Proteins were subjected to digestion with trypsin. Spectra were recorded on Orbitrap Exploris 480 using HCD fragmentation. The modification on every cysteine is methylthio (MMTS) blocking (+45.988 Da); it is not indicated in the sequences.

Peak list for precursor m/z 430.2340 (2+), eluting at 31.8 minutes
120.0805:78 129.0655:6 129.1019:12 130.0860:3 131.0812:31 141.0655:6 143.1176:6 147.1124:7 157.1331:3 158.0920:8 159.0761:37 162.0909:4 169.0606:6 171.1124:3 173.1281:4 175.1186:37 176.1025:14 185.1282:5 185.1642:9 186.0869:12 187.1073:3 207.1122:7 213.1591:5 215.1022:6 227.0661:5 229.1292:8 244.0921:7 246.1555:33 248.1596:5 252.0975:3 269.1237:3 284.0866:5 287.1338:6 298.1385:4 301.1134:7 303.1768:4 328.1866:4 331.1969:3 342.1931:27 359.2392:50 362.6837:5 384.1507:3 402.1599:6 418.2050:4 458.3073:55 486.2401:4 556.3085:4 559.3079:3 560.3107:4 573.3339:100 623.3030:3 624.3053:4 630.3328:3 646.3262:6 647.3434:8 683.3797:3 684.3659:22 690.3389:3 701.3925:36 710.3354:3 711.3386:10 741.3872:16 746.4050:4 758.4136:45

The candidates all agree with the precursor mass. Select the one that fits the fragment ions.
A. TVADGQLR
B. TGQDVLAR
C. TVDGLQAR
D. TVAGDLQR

B, TGQDVLAR. Totals of matched b and y ions: 2 for A, 10 for B, 3 for C and 3 for D.

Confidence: 99%
Labelled peaks: 573.3339 [y5]; 458.3073 [y4]; 359.2392 [y3]; 758.4136 [y7]; 159.0761 [b2]; 175.1186 [y1]; 701.3925 [y6]; 246.1555 [y2]; 131.0812 [a2]; 342.1931 [y6-H2O^2+]; 684.3659 [y6-NH3]; 741.3872 [y7-NH3]; 186.0869 [GQ internal]; 185.1642 [VL-CO internal]; 229.1292 [y2-NH3]; 158.0920 [y1-NH3]; 244.0921 [QD internal]; 301.1134 [GQD internal]; 287.1338 [b3]; 402.1599 [b4]; 215.1022 [DV internal]; 141.0655 [b2-H2O]; 213.1591 [VL internal]; 185.1282 [LA internal]; 328.1866 [DVL internal]; 556.3085 [y5-NH3]; 384.1507 [b4-H2O]; 683.3797 [y6-H2O]; 269.1237 [b3-H2O]; 187.1073 [DV-CO internal]; 157.1331 [LA-CO internal]